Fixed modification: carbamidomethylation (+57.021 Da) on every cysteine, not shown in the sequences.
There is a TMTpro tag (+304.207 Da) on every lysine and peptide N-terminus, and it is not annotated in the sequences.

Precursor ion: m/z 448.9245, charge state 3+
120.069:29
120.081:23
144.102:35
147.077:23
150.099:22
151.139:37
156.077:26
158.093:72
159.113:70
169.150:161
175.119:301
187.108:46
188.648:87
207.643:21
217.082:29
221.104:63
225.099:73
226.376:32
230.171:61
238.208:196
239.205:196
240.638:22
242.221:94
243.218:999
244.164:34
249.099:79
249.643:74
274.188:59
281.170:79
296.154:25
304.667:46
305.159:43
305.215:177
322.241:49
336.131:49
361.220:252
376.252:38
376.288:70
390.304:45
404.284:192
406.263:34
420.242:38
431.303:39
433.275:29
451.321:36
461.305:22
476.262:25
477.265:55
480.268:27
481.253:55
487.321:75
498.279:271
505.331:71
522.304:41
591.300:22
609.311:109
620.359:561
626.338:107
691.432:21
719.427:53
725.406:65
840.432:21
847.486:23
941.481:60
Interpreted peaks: 175.12 (y1 +R); 274.19 (y2 +V); 361.22 (y3 +S); 498.28 (y4 +H); 249.64 (y4^2+); 626.34 (y5 +Q); 725.41 (y6 +V); 840.43 (y7 +D); 941.48 (y8 +T); 404.28 (b1 +V); 505.33 (b2 +T); 620.36 (b3 +D); 719.43 (b4 +V); 847.49 (b5 +Q); 158.09 (y1-NH3); 480.27 (y4-H2O); 481.25 (y4-NH3); 240.64 (y4-H2O^2+); 609.31 (y5-NH3); 304.67 (y5-H2O^2+); 305.16 (y5-NH3^2+); 487.32 (b2-H2O); 376.29 (a1); 691.43 (a4); 159.11 (SV-CO internal); 187.11 (SV internal); 217.08 (TD internal); 225.10 (HS internal); 305.22 (cleaved tag)
Interpretation: VTDVQHSVR, probability 0.99
Molecular formula: C51[13C]7H98N16[15N]2O18; Theoretical neutral mass: 1343.7482 Da; Precursor mass error: +2.6 ppm; Intensity explained: 52%; Bond coverage: 8 of 8; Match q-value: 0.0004; Measured neutral mass: 1343.752 Da

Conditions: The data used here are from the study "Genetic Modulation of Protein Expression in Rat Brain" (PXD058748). The biological source of the sample is Rattus norvegicus. Sample details: material: whole brain. The digest was prepared with trypsin. For these measurements the instrument was Orbitrap Fusion and fragmentation was done by HCD.